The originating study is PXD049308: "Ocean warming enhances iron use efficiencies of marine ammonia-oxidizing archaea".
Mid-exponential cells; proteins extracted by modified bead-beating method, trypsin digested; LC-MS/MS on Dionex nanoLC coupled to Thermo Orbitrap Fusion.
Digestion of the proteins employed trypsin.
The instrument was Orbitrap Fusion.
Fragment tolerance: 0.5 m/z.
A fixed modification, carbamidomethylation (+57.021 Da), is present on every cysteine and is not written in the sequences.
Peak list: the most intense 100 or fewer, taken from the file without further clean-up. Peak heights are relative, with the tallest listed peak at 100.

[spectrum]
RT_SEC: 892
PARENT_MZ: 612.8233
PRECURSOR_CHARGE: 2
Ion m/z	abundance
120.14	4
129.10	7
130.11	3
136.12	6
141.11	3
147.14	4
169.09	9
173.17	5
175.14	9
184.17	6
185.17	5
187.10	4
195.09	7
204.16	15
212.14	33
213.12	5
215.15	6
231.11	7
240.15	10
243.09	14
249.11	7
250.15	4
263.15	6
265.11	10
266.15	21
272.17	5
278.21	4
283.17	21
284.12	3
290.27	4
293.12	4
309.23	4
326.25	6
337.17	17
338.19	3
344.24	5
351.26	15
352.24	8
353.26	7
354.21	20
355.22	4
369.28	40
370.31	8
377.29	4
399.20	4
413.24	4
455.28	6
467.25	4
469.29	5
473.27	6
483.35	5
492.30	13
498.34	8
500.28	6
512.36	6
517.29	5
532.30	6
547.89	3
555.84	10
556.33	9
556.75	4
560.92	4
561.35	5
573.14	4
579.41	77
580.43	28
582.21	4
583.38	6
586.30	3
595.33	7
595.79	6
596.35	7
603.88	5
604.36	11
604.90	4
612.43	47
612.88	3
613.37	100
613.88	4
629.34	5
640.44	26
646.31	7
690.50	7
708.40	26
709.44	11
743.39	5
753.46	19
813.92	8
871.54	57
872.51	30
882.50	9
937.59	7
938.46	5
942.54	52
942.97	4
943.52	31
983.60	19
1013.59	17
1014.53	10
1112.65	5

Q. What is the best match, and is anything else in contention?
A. NPAAYEPIPPR, probability 99%

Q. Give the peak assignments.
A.
136.12: imm Y
175.14: y(1)+
184.17: a(2)+
195.09: b(2)-NH3+
212.14: b(2)+
265.11: b(3)-H2O+
266.15: b(3)-NH3+
272.17: y(2)+
283.17: b(3)+
290.27: y(5)++
326.25: a(4)+
337.17: b(4)-NH3+
351.26: y(3)-H2O+
354.21: b(4)+
355.22: b(4)+ 13C
369.28: y(3)+
370.31: y(3)+ 13C
500.28: b(5)-NH3+
517.29: b(5)+
555.84: y(10)++
561.35: y(5)-H2O+
579.41: y(5)+
580.43: y(5)+ 13C
603.88: precursor-H2O++
629.34: b(6)-NH3+
646.31: b(6)+
708.40: y(6)+
709.44: y(6)+ 13C
743.39: b(7)+
871.54: y(7)+
872.51: y(7)+ 13C
942.54: y(8)+
1013.59: y(9)+
1014.53: y(9)+ 13C

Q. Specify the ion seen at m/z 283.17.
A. m/z 283.17, ion b(3)+, the first 3 residues (NPA), charge 1+.

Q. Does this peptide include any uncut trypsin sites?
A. Zero.

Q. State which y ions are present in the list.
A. y1, y2, y3, y5, y6, y7, y8, y9 and y10.

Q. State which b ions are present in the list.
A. b2, b3, b4, b5, b6 and b7.